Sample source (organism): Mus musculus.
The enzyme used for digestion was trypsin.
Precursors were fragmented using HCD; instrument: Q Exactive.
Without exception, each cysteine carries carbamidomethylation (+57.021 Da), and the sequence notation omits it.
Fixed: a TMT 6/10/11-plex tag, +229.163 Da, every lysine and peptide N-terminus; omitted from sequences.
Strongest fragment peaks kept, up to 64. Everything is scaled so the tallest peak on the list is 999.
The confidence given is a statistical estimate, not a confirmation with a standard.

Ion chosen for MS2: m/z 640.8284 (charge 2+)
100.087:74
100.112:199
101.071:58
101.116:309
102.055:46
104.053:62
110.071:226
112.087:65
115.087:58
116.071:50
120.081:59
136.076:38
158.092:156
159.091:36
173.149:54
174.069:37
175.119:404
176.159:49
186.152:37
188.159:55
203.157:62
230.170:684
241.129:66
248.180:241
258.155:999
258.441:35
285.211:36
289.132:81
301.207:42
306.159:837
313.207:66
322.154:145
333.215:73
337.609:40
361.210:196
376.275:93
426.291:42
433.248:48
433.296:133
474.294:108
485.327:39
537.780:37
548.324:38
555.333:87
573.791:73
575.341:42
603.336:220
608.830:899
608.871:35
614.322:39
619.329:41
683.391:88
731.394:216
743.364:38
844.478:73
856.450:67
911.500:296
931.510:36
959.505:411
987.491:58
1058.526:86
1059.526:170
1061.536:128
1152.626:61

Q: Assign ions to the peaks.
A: 101.07 is immonium Q, 102.06 is immonium E, 104.05 is immonium M, 112.09 is immonium R-NH3, 158.09 is y1-NH3, 175.12 is y1, 230.17 is whole tag, 258.16 is y2-CH4SO, 322.15 is y2, 333.22 is a1, 361.21 is b1, 474.29 is b2, 575.34 is a3, 603.34 is b3, 608.83 is precursor-CH4SO 2+, 614.32 is y5-CH4SO, 731.39 is b4, 743.36 is y6-CH4SO, 844.48 is b5, 856.45 is y7-CH4SO, 931.51 is a6, 959.51 is b6

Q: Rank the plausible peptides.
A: MLEQLDM[Oxidation]R
Probability: 99%

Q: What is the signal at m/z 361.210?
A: You are looking at b1 at m/z 361.210, which corresponds to the first residue (M), charge 1+.

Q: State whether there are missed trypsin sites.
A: Count: 0.